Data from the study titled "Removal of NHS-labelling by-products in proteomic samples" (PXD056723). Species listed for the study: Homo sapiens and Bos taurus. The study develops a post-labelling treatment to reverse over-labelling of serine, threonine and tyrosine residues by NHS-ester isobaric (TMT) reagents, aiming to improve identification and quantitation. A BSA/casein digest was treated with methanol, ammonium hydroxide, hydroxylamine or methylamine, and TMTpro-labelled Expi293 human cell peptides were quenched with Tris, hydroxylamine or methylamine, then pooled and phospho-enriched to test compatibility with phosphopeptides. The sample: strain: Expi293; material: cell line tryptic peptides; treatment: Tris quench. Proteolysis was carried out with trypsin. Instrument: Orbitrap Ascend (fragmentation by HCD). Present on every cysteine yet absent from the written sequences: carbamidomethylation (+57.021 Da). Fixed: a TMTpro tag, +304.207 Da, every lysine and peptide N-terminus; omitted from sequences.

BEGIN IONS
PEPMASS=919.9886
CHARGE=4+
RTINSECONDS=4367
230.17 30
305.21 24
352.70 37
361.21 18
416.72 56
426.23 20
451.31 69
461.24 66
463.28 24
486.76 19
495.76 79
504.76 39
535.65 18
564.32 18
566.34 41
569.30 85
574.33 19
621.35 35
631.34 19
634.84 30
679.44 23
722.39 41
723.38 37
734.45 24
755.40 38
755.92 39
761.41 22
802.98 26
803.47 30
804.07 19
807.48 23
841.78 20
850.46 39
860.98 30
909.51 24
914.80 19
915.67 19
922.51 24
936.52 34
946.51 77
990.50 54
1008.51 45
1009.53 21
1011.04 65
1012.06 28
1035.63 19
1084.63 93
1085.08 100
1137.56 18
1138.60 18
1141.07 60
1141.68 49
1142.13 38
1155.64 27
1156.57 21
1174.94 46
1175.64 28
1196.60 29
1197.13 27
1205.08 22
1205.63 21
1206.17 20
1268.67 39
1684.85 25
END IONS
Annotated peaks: 305.21 = whole tag, 451.31 = y1, 463.28 = b2, 535.65 = y8+++, 564.32 = b3, 566.34 = y2, 621.35 = b4, 631.34 = y11+++, 722.39 = b5, 723.38 = y13+++, 734.45 = y7++, 802.98 = y8++, 803.47 = y8++ 13C, 807.48 = y4, 850.46 = b6, 936.52 = y5, 946.51 = y11++, 990.50 = b8-H2O, 1008.51 = b8, 1011.04 = y12++, 1137.56 = b9-H2O, 1196.60 = y15-NH3++, 1268.67 = b10
Best hit: GTTGTQASFLQLFEGDDHKVEQLDK
How sure: 99%
Mass error: -8.5 ppm
Matched intensity: 37%
Backbone bonds with an ion: 16 of 24
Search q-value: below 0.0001
Neutral mass: 3675.925 Da
Residues whose order the peaks leave open: G1-T2, A7-S8, F9-L10, Q11-L12, G15-D17, K19-V20, Q22-L23